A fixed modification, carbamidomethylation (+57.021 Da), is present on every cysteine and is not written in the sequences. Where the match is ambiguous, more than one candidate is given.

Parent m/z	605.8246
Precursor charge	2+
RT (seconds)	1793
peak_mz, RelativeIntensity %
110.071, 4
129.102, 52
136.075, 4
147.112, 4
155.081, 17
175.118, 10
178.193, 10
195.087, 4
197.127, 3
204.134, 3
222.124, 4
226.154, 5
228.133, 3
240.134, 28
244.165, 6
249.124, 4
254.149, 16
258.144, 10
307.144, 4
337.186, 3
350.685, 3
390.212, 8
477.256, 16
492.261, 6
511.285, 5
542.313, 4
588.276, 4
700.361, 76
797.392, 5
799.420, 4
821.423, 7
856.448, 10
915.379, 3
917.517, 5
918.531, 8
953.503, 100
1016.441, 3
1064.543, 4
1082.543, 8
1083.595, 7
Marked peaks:
| m/z | ion |
|---|---|
| 175.118 | y1 |
| 700.361 | y6 |
| 350.685 | y6 2+ |
| 799.420 | y7 |
| 856.448 | y8 |
| 953.503 | y9 |
| 477.256 | y9 2+ |
| 1082.543 | y10 |
| 258.144 | b2 |
| 511.285 | b5 |
| 1064.543 | y10-H2O |
| 240.134 | b2-H2O |
| 337.186 | b3-H2O |
| 155.081 | PG internal |
| 197.127 | VP internal |
| 254.149 | PGV internal |
Peptide call: KEPGVPGELER
Est. probability: 99%
Formula: C52H87N15O18
Theoretical neutral mass: 1209.6354 Da
Protein match: Myosin-14 (MYH14, Q7Z406)
Residues: 226-236
Observed mass: 1209.635 Da

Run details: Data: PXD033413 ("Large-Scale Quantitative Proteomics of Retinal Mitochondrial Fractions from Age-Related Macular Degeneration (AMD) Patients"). Sample source (organism): Homo sapiens. Sample details: material: retinal pigment epithelium, organelle-enriched fraction; clinical group: early AMD (Minnesota Grading System stage 2). Protease used: trypsin. Acquired on Orbitrap Fusion Lumos.